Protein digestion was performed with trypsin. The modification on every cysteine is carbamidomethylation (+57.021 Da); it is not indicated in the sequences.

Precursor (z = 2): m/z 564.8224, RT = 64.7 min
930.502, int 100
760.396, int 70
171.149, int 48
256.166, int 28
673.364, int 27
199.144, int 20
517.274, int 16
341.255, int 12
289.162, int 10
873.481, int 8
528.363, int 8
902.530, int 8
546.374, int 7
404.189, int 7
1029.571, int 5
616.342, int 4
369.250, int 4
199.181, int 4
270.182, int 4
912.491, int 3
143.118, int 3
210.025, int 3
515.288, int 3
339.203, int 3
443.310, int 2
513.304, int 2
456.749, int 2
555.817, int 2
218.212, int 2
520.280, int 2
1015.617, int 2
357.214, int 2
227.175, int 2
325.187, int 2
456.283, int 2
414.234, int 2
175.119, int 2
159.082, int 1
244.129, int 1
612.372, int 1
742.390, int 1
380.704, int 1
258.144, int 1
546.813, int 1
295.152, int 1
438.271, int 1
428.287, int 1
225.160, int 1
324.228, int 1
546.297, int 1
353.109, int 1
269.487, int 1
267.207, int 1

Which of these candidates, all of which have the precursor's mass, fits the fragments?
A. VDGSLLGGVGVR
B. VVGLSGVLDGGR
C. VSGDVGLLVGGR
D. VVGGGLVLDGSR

VVGLSGVLDGGR, labeled B.

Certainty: confident, 99%
Fragment ions:
y1: 175.119
y3: 289.162
y4: 404.189
y5: 517.274
y6: 616.342
y7: 673.364
y8: 760.396
y8^2+: 380.704
y9: 873.481
y10: 930.502
y11: 1029.571
y11^2+: 515.288
b2: 199.144
b3: 256.166
b4: 369.250
b5: 456.283
b6: 513.304
b7: 612.372
y8-H2O: 742.390
y10-H2O: 912.491
y10-H2O^2+: 456.749
b5-H2O: 438.271
a2: 171.149
a4: 341.255
a5: 428.287
parent-H2O^2+: 555.817
int(SGV): 244.129
int(GLS): 258.144
int(VGL): 270.182
int(VGLS): 357.214